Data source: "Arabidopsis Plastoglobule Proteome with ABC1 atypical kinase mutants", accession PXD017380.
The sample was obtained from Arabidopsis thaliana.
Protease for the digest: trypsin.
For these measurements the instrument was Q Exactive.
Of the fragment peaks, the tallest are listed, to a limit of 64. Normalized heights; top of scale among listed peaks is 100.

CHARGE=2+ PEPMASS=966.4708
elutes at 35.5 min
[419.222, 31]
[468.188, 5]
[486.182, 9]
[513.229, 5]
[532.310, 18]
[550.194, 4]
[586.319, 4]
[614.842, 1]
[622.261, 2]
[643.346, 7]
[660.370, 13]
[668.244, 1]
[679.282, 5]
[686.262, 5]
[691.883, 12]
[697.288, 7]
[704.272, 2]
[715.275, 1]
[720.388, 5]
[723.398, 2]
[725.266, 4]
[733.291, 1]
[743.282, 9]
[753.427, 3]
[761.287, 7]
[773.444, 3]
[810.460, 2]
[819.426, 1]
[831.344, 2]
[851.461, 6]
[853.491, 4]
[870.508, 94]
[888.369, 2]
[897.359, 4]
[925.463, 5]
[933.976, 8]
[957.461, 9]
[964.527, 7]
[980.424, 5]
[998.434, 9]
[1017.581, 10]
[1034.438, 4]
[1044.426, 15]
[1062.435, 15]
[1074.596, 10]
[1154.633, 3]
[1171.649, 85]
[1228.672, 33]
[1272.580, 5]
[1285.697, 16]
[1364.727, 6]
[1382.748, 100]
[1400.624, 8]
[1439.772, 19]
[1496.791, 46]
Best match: SSGGM(+15.99)GGPGGPGFPLQIGQSK
Confidence: high, 99%
Modifications: oxidation on M5; Molecular formula: C82H130N24O28S; Precursor mass error: +3.3 ppm; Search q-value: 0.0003; Precursor neutral mass: 1930.927 Da; Order not shown by the fragments: S1-M5, G18-K21
Peak assignments: 419.22 y4, 532.31 y5, 550.19 b7, 614.84 y12^2, 643.35 y13^2, 660.37 y6, 686.26 b9-H2O, 691.88 y14^2, 697.29 b10-CH4SO, 704.27 b9, 720.39 y15^2, 743.28 b10-H2O, 761.29 b10, 773.44 y7, 853.49 y8-NH3, 870.51 y8, 897.36 b12-H2O, 957.46 p-H2O^2, 998.43 b13-CH4SO, 1017.58 y9, 1034.44 a13, 1044.43 b13-H2O, 1062.44 b13, 1074.60 y10, 1154.63 y11-NH3, 1171.65 y11, 1228.67 y12, 1272.58 b15, 1285.70 y13, 1364.73 y14-H2O, 1382.75 y14, 1400.62 b16, 1439.77 y15, 1496.79 y16